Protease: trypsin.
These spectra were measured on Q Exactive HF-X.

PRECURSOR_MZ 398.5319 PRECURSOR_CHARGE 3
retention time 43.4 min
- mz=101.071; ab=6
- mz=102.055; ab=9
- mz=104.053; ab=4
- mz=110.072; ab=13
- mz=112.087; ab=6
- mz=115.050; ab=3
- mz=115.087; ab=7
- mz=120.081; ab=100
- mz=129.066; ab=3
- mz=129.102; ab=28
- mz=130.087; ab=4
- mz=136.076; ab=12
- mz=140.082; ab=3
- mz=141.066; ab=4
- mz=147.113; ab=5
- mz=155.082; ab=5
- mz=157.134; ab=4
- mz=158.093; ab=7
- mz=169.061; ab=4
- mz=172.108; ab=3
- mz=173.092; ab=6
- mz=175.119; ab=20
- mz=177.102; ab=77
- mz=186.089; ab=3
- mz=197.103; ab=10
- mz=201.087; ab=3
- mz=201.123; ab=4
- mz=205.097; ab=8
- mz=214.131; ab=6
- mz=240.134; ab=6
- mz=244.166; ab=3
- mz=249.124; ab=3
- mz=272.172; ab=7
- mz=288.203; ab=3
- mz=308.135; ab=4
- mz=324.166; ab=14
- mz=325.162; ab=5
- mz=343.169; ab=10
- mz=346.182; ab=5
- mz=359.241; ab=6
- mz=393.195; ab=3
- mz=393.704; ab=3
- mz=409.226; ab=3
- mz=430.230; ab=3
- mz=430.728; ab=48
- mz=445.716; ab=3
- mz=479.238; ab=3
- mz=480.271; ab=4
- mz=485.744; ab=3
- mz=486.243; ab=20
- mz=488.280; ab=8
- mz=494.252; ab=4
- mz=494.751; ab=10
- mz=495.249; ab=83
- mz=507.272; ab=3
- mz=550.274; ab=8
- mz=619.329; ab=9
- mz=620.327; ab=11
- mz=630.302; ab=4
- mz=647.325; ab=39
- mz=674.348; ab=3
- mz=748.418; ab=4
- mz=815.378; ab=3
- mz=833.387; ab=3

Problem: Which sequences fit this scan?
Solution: GFEGRPGFNGR
Probability correct: 99%
Could also be: none

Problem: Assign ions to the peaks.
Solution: 102.055 (imm. E); 112.087 (imm. R-NH3); 120.081 (imm. F); 155.082 (PG internal); 158.093 (y1-NH3+); 175.119 (y1+); 177.102 (a2+); 205.097 (b2+); 214.131 (y2-H2O+); 324.166 (y6++); 325.162 (EGR-H2O internal); 343.169 (EGR internal); 346.182 (y3+); 393.704 (y7-NH3++); 430.728 (y8++); 486.243 (y9-H2O++); 495.249 (y9++); 550.274 (y5+); 630.302 (y6-NH3+); 647.325 (y6+)